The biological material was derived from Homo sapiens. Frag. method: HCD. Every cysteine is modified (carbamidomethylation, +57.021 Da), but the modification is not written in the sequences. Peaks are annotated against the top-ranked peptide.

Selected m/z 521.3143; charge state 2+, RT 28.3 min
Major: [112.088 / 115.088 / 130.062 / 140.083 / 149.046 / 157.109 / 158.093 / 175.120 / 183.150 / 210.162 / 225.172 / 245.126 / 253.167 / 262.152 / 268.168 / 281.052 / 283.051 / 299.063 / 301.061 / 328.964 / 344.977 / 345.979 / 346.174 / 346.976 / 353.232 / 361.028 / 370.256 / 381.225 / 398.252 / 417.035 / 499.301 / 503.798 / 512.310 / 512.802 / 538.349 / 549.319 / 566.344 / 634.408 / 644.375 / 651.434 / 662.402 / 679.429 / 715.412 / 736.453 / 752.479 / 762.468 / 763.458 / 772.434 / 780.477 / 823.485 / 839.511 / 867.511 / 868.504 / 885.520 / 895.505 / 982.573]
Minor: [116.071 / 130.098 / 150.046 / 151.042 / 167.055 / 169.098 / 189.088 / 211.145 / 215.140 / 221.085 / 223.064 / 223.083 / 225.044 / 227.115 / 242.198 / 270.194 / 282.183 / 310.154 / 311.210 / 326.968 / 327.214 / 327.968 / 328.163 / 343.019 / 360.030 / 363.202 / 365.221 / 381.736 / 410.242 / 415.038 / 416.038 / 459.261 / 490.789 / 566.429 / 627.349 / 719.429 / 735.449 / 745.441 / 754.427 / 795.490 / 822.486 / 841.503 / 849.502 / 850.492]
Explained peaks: y(1) at 175.120 | y(2) at 262.152 | y(3) at 363.202 | y(6) at 644.375 | y(7) at 715.412 | y(8) at 772.434 | y(9) at 885.520 | b(2) at 270.194 | b(3) at 327.214 | b(4) at 398.252 | b(6) at 566.344 | b(7) at 679.429 | b(8) at 780.477 | b(9) at 867.511 | y(1)-H2O at 157.109 | y(1)-NH3 at 158.093 | y(2)-NH3 at 245.126 | y(3)-NH3 at 346.174 | y(4)-NH3 at 459.261 | y(6)-NH3 at 627.349 | y(8)-H2O at 754.427 | b(2)-NH3 at 253.167 | b(4)-NH3 at 381.225 | b(6)-NH3 at 549.319 | b(7)-NH3 at 662.402 | b(8)-H2O at 762.468 | b(8)-H2O++ at 381.736 | b(9)-H2O at 849.502 | a(2) at 242.198 | a(4) at 370.256 | a(6) at 538.349 | a(7) at 651.434 | a(8) at 752.479 | a(9) at 839.511 | precursor-H2O++ at 512.310 | precursor-NH3++ at 512.802 | AP internal at 169.098 | TS internal at 189.088 | LT internal at 215.140 | PAL internal at 282.183 | immonium R-NH3 at 112.088
Top hit: RLGAPALTSR, 0.99
Elemental formula: C44H80N16O13
Calculated mass: 1040.6091 Da
Mass error: +4.8 ppm
Matched intensity: 58%
Bonds covered: 8 of 9
From protein: Serine hydroxymethyltransferase, mitochondrial (SHMT2, P34897)
Position in protein: 425-434
Residues whose order the peaks leave open: P5-A6